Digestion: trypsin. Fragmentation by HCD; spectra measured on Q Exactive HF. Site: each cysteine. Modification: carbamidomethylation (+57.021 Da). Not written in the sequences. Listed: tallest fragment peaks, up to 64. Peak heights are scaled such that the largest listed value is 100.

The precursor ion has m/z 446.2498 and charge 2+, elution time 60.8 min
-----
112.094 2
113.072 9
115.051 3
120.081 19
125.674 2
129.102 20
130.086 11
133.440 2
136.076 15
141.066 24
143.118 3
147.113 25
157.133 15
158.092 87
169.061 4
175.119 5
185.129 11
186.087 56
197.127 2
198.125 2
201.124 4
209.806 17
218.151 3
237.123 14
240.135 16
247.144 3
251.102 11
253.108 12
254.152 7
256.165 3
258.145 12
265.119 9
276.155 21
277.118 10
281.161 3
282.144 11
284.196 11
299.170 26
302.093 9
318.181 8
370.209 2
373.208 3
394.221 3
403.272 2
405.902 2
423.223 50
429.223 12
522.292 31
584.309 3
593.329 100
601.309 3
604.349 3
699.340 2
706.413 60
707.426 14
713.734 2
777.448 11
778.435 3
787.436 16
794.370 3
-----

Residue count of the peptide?
8 residues.

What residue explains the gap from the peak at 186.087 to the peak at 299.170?
The step is 113.083; leucine or isoleucine (L/I) has residue mass 113.084 and matches it.

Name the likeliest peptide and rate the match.
NAIAVFEK
Confidence: near certain
Alternatives: none close

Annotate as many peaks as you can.
147.113 = y1 +K | 276.155 = y2 +E | 423.223 = y3 +F | 522.292 = y4 +V | 593.329 = y5 +A | 706.413 = y6 +I | 777.448 = y7 +A | 186.087 = b2 +NA | 299.170 = b3 +I | 370.209 = b4 +A | 129.102 = y1-18 | 130.086 = y1-17 | 258.145 = y2-18 | 169.061 = b2-17 | 281.161 = b3-18 | 282.144 = b3-17 | 158.092 = a2 | 157.133 = internal AI-28 | 185.129 = internal AI | 247.144 = internal VF | 256.165 = internal AIA | 277.118 = internal FE | 284.196 = internal IAV | 318.181 = internal AVF | 120.081 = imm(F)

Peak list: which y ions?
y1, y2, y3, y4, y5, y6 and y7.

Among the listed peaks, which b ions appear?
b2, b3 and b4.